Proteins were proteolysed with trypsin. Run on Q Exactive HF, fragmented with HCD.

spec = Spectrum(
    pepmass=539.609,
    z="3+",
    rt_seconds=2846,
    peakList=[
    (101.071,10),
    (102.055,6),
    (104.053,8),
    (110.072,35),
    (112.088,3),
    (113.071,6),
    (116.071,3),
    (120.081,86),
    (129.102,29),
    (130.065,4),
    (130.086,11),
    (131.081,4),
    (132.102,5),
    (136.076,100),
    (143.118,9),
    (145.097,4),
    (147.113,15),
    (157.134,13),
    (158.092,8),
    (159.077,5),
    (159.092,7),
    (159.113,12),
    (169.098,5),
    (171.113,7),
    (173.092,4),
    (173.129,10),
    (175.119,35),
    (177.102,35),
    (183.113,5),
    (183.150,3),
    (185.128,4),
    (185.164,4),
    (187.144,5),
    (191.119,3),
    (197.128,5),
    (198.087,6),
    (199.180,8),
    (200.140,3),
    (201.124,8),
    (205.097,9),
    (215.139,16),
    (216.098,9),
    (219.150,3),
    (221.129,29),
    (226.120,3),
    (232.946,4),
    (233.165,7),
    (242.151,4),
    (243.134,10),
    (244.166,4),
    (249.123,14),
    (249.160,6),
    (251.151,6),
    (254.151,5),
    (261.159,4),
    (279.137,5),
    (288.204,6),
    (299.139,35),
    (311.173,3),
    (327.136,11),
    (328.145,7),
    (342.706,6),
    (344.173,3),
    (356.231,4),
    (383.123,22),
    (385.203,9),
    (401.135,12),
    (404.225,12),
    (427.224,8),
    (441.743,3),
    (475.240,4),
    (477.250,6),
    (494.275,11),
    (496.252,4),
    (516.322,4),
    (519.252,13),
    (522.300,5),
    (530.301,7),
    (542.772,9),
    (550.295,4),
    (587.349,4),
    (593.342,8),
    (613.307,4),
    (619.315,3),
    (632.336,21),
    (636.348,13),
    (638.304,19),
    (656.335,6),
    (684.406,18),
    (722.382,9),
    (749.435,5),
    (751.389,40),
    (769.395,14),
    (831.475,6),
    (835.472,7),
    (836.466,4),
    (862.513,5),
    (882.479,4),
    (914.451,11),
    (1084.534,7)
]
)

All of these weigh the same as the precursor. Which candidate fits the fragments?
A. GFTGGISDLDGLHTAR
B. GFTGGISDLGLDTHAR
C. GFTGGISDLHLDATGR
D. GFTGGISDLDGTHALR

Selected: C, GFTGGISDLHLDATGR.

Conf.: firm
Peak assignments:
120.081 imm F
751.389 y7-H2O
175.119 y1
177.102 a2
110.072 imm H
632.336 y6
769.395 y7
519.252 y5
404.225 y4
542.772 y10^2+
385.203 y7^2+
216.098 int. TGG
205.097 b2
158.092 y1-NH3
1084.534 y10
656.335 y13^2+
198.087 int. TGG-H2O
882.479 y8
441.743 y8^2+
112.088 imm R-NH3
619.315 y12-NH3^2+